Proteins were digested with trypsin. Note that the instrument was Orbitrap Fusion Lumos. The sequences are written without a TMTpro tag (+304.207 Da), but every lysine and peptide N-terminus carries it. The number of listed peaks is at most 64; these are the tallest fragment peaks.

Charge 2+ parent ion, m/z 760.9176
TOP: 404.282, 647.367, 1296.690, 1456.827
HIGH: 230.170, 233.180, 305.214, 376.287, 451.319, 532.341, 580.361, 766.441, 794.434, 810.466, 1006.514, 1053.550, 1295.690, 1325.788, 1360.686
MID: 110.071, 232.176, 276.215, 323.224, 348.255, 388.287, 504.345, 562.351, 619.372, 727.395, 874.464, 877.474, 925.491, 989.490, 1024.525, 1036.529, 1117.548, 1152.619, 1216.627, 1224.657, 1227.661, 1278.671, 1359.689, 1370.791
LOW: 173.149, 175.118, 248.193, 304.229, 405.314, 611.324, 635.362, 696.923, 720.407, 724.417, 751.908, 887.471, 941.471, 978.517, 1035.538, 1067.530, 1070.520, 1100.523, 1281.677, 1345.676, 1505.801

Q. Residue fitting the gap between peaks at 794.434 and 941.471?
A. Observed difference: 147.037. Matching residue: methionine (M) with oxidation. Residue mass: 147.035.

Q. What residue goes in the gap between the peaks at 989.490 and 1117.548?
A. The gap comes to 128.058. The residue that fits is glutamine (Q), residue mass 128.059.

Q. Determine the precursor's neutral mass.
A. 1519.821 Da, which is the difference m/z − 1.00728 multiplied by 2.

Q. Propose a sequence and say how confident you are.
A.
1) VQDFM(ox)EK, confident, 99%

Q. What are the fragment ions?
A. 404.28 = b1, 647.37 = b3, 766.44 = a4, 376.29 = a1, 305.21 = tag ion, 451.32 = y1, 810.47 = y4-CH4SO, 794.43 = b4, 532.34 = b2, 1053.55 = y6-CH4SO, 580.36 = y2, 1006.51 = b6-CH4SO, 925.49 = y5-CH4SO, 877.47 = b5-CH4SO, 562.35 = y2-H2O, 874.46 = y4, 1117.55 = y6, 619.37 = a3, 989.49 = y5, 727.40 = y3, 504.35 = a2, 1070.52 = b6, 941.47 = b5, 751.91 = precursor-H2O²⁺, 1100.52 = y6-NH3

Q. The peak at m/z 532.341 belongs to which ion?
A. The m/z 532.341 peak is b2, meaning the first 2 residues (VQ), charge 1+.

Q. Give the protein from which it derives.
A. Phospholipase B-like 1 (Plbd1, Q8VCI0), residues 136 to 142.

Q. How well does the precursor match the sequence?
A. Computed m/z 760.9174, giving +0.3 ppm error.

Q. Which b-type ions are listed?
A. b1, b2, b3, b4, b5 and b6.